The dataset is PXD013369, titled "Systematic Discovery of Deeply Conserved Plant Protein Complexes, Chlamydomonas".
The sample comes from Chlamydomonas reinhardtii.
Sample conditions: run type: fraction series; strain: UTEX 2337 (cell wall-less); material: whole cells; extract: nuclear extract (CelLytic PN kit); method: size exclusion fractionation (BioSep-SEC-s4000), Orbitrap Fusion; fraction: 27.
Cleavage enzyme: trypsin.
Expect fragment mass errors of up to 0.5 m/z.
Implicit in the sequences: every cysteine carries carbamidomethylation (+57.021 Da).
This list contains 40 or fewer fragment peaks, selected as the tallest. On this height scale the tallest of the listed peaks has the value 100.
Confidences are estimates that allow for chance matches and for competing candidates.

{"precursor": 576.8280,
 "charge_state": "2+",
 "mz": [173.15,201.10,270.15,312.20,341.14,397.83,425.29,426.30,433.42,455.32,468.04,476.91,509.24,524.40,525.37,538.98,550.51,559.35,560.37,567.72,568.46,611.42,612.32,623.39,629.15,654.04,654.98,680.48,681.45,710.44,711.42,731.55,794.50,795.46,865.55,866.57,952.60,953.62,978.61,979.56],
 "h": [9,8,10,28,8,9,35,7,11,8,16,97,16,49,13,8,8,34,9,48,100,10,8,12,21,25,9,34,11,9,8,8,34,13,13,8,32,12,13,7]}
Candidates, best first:
  SLSANGVVIHR, 0.99
Theoretical neutral mass: 1151.6411 Da
Error: +0.3 ppm
Explained intensity: 69%
Bond coverage: 9 of 10
Taxon: Chlamydomonas reinhardtii
Observed mass: 1151.641 Da
Marked peaks:
mz,ion
476.91,y9++
524.40,y4
567.72,p-H2O++
425.29,y3
680.48,y6
794.50,y7
952.60,y9
312.20,y2
468.04,y9-H2O++
795.46,y7 13C
865.55,y8
525.37,y4 13C
978.61,b10
623.39,y5
953.62,y9 13C
433.42,y8++
681.45,y6 13C
611.42,b7-H2O
270.15,b3-H2O
173.15,a2
710.44,b8-H2O
397.83,y7++
341.14,b4-H2O
201.10,b2
455.32,b5-H2O
866.57,y8 13C
979.56,b10 13C
426.30,y3 13C